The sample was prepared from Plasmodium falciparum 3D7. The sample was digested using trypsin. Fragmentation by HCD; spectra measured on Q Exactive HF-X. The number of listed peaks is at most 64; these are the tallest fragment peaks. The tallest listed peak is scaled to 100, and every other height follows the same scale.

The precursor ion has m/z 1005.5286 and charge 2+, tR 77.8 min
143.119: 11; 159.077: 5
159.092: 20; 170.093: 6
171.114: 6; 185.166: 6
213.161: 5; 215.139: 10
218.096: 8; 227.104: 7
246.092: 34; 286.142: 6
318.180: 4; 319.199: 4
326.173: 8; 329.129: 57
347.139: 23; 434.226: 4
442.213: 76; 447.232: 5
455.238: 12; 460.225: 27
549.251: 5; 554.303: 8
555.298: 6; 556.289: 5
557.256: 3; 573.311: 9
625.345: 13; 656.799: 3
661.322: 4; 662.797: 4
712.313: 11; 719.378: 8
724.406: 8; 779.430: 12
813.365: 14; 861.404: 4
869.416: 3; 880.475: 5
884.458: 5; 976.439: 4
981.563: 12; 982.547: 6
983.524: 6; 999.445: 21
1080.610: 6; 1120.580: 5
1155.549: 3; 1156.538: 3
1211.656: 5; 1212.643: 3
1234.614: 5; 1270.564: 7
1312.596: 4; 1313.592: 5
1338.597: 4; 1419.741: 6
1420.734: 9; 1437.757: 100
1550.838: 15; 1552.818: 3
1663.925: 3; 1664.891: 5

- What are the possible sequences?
  NMTIIPEMVGSIVAVHNGK
Confidence: 0.99

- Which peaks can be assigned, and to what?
  y3 = 318.18, y4 = 455.24, y5 = 554.30, y6 = 625.35, y7 = 724.41, y10 = 981.56, y11 = 1080.61, y12 = 1211.66, y14 = 1437.76, y14(2+) = 719.38, y15 = 1550.84, y16 = 1663.93, b2 = 246.09, b3 = 347.14, b4 = 460.23, b5 = 573.31, y14-H2O = 1419.74, y14-NH3 = 1420.73, b3-H2O = 329.13, b4-H2O = 442.21, b5-H2O = 555.30, b5-NH3 = 556.29, b11-H2O = 1155.55, b11-NH3 = 1156.54, a2 = 218.10, int(VA-CO) = 143.12, int(VA) = 171.11, int(IV-CO) = 185.17, int(IV) = 213.16, int(TI) = 215.14, int(PE) = 227.10

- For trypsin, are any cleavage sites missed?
  Zero.